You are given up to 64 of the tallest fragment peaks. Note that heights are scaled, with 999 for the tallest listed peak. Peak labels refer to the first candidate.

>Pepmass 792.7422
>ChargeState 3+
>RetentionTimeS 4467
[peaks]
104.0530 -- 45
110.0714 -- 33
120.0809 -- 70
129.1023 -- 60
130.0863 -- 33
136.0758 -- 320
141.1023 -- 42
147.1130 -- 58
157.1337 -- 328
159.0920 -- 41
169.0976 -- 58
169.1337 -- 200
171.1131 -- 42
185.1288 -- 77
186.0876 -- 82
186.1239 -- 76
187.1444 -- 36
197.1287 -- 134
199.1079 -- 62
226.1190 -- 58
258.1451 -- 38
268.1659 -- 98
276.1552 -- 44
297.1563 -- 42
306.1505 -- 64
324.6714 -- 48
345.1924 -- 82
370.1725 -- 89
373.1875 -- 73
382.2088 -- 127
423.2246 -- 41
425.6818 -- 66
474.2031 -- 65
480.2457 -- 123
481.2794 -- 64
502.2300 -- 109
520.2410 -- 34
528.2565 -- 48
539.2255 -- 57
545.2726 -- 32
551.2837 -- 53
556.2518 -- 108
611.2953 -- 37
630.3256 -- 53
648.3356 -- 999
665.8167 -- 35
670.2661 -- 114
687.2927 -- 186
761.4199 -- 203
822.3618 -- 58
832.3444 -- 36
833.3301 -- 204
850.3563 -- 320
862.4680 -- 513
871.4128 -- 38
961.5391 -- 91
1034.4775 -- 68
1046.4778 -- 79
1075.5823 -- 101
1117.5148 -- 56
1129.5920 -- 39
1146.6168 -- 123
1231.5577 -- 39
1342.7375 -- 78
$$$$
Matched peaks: 648.3356 y6, 862.4680 y8, 157.1337 a2, 136.0758 Y immonium, 761.4199 y7, 169.1337 PV-CO internal, 687.2927 PTGNWM internal, 197.1287 PV internal, 382.2088 PVAN internal, 480.2457 y4, 1146.6168 y11, 502.2300 PAGFE internal, 556.2518 PTGNW internal, 1075.5823 y10, 268.1659 PVA internal, 961.5391 y9, 370.1725 PTGN internal, 186.0876 AN internal, 1342.7375 y13, 185.1288 b2, 373.1875 PAGF internal, 120.0809 F immonium, 1034.4775 b9, 481.2794 PVANV internal, 199.1079 PT internal, 129.1023 y1-H2O, 147.1130 y1, 226.1190 PAG internal, 169.0976 PA internal, 630.3256 y6-H2O, 551.2837 y5, 324.6714 y6^2, 104.0530 M immonium, 276.1552 y2, 171.1131 VA internal, 141.1023 PA-CO internal, 423.2246 y3, 159.0920 W immonium, 1129.5920 y11-NH3, 871.4128 b8, 258.1451 y2-H2O, 130.0863 y1-NH3
Matches:
1. AIPTGNWMYPVANVTLPAGFEK - 0.99
Modifications: none; Calculated monoisotopic mass: 2375.1984 Da; Bonds covered: 14 of 21; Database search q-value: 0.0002; Observed mass: 2375.205 Da; Peptide ends: one end was not made by the enzyme; Order not shown by the fragments: A1-I2, P3-M8, P10-V11

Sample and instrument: Digest: trypsin. Ion dissociation was performed by HCD.